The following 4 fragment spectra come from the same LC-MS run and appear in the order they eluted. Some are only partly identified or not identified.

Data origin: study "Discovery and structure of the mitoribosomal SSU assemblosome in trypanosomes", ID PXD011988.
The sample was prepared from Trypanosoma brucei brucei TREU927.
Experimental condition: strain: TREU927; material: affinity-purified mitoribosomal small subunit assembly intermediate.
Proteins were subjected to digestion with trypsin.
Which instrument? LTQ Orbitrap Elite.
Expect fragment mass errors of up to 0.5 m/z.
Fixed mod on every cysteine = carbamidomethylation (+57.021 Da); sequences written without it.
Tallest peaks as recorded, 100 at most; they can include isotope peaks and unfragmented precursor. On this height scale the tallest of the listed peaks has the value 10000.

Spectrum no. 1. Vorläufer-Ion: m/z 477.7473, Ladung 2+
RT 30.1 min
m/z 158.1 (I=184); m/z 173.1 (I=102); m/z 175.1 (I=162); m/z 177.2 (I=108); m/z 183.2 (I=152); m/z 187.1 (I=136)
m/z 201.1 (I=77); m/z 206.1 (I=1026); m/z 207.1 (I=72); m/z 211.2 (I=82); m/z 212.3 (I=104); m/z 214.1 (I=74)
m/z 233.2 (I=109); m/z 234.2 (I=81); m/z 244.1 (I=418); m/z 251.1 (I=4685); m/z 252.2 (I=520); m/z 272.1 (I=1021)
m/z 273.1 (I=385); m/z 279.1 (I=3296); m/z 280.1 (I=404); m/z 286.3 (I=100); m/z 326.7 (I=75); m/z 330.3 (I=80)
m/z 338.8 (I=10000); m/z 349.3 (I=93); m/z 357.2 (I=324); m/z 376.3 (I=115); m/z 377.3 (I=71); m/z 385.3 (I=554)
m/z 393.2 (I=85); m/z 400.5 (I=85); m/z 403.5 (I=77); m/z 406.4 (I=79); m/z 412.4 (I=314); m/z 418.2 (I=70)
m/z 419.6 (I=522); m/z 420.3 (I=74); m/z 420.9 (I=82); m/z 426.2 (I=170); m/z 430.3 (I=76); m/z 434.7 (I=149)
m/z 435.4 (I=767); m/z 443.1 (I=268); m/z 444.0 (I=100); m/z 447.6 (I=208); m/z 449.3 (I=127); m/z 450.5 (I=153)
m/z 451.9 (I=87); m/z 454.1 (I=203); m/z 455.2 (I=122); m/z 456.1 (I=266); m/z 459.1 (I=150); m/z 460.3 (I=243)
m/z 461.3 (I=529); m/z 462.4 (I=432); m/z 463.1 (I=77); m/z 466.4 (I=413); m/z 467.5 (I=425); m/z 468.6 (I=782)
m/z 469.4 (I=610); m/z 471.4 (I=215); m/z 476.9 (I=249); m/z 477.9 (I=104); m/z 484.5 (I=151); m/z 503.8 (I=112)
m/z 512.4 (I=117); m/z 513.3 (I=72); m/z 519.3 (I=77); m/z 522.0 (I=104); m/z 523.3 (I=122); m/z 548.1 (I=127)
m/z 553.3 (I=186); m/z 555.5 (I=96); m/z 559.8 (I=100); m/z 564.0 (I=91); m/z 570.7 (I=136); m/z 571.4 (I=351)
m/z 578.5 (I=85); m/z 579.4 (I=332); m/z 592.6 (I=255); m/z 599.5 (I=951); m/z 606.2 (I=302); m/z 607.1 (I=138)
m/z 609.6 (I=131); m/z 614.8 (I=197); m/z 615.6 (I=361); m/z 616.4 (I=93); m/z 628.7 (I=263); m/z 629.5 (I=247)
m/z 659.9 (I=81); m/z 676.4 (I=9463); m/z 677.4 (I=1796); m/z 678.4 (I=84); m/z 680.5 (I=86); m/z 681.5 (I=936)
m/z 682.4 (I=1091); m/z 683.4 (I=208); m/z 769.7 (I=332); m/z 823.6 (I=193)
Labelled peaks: {"466.4": "y3", "579.4": "y4", "676.4": "y5", "338.8": "y5++", "412.4": "y6++", "279.1": "b2", "251.1": "a2", "461.3": "a4", "677.4": "y5 isotope"}
Shortlist:
  MFPLYQR (confidence 80%)
Observed mass: 953.480 Da

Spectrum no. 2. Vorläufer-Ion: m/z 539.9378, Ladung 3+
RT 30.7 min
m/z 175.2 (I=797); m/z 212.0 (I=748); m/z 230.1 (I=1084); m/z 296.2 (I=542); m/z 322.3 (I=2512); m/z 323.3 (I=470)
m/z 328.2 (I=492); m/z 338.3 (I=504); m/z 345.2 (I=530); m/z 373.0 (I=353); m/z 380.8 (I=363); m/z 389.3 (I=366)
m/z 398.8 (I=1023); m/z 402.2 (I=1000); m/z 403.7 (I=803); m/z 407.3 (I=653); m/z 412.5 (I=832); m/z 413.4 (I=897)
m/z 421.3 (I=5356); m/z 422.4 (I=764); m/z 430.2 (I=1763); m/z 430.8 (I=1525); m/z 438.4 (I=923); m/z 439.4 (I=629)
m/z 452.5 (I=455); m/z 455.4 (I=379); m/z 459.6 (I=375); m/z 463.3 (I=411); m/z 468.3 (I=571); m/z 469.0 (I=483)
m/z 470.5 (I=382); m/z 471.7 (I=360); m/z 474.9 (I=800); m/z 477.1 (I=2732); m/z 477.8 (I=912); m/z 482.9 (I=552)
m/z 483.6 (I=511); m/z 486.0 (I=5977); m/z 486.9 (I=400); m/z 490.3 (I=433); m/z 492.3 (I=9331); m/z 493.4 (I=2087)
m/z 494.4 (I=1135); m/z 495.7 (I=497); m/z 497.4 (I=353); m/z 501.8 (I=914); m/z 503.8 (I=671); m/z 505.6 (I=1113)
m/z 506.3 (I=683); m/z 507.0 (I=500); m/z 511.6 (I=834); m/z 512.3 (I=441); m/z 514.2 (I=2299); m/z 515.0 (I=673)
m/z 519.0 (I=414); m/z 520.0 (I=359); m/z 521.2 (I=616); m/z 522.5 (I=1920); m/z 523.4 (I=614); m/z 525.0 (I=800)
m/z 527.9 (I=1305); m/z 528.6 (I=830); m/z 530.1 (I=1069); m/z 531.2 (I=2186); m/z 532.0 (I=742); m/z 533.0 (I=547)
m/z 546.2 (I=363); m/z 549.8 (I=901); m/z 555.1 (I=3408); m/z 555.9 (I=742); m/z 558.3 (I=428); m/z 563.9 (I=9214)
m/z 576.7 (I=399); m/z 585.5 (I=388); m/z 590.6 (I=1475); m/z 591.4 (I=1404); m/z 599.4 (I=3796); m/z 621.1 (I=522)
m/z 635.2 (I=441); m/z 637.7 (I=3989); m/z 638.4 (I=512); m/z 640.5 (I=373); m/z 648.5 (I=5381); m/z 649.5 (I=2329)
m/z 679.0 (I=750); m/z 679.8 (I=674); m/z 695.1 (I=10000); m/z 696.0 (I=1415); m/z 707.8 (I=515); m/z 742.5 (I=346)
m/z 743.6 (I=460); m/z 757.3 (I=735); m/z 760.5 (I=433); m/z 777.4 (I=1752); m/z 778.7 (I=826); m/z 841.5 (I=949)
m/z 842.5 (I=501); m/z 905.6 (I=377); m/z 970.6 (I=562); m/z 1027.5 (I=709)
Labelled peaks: {"175.2": "y1", "322.3": "y2", "421.3": "y3", "492.3": "y4", "591.4": "y5", "648.5": "y6", "777.4": "y7", "389.3": "y7++", "531.2": "y10++", "637.7": "y12++", "695.1": "y13++", "501.8": "y14+++", "230.1": "b2", "345.2": "b3", "402.2": "b4", "558.3": "b5", "841.5": "b8", "970.6": "b9", "486.0": "b9++", "1027.5": "b10", "514.2": "b10++", "563.9": "b11++", "599.4": "b12++", "422.4": "y3 isotope", "493.4": "y4 isotope", "649.5": "y6 isotope", "842.5": "b8 isotope"}
Shortlist:
  DNDGRPSVEGVAVFR (confidence 99%)
Mods: none
Observed mass: 1616.792 Da
Order taken from the database: P6-V8

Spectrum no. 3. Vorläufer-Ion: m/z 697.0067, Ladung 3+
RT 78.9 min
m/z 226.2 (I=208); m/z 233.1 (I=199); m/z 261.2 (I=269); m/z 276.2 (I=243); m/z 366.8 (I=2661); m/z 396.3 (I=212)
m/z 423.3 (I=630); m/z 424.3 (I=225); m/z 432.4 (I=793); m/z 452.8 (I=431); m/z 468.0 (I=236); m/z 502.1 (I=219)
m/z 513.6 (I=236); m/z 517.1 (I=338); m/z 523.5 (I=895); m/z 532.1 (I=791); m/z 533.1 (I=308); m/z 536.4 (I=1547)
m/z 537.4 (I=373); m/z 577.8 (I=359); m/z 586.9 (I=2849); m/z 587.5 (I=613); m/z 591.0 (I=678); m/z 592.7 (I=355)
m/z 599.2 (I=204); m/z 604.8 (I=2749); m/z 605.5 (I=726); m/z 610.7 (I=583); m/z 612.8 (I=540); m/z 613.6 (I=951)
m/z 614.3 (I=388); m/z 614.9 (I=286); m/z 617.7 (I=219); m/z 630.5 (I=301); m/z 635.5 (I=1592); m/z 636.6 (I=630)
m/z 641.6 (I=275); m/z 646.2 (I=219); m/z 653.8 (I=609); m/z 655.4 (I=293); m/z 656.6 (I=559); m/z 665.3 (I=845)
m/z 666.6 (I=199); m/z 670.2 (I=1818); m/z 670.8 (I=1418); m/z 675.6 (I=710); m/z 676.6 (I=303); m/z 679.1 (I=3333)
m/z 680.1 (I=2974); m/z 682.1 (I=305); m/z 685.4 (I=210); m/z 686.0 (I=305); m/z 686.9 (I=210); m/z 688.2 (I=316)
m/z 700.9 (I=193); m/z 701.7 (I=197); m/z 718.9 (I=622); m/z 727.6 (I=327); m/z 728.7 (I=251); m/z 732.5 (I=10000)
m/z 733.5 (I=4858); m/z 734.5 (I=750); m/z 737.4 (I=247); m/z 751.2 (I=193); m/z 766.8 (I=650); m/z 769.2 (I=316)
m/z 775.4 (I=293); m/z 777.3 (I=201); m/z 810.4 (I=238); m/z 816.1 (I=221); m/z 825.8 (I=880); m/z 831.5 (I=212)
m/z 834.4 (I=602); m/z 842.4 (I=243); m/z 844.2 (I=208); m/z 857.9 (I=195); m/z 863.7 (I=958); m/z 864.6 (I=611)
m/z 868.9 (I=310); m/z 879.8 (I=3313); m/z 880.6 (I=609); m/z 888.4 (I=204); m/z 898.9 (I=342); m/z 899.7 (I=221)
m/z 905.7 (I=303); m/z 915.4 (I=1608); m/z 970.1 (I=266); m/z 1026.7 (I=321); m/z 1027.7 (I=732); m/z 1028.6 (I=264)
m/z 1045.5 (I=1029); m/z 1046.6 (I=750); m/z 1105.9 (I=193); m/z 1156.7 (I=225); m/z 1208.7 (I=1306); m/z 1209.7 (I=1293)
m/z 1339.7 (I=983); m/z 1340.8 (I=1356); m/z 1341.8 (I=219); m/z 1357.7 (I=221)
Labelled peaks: none made
Shortlist: no confident match
Observed mass: 2087.998 Da

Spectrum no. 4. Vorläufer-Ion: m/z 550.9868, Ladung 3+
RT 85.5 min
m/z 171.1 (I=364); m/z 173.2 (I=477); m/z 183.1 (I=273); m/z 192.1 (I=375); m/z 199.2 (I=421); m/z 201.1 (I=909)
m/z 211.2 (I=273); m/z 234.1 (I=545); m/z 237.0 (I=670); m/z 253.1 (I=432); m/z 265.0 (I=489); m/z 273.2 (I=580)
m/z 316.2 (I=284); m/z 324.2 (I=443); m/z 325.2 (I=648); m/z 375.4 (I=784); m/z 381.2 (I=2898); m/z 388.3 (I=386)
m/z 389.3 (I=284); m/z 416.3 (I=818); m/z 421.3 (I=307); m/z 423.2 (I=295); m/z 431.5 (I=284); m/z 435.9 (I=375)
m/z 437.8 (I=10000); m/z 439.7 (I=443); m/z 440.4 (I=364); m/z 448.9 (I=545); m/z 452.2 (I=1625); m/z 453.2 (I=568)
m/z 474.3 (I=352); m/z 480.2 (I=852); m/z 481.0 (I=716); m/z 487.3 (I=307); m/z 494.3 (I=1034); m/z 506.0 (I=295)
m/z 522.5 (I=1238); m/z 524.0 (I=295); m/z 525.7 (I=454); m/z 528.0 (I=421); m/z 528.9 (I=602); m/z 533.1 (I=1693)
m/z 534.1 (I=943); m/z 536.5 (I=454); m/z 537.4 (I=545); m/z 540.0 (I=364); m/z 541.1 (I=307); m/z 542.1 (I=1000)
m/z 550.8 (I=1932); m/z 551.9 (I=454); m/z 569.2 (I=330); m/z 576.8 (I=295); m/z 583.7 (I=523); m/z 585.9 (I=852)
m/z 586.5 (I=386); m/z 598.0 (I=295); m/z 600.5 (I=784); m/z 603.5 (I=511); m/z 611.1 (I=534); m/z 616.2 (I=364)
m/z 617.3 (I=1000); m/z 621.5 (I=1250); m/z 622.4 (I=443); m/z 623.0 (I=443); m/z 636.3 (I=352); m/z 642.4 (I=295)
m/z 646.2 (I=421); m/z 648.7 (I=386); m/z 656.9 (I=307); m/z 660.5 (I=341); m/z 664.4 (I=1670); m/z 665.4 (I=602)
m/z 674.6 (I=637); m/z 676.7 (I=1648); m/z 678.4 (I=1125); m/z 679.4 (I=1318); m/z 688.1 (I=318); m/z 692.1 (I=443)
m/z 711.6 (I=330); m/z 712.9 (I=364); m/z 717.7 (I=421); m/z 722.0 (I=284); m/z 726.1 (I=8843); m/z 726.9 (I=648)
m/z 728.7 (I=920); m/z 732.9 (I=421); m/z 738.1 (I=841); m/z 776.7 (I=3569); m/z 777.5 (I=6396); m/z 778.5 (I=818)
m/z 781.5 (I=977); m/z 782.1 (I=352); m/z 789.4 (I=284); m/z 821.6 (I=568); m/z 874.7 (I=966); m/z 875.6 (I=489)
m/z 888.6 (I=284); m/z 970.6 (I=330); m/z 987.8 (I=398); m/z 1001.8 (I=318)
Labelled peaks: none made
Shortlist: unidentified
Observed mass: 1649.939 Da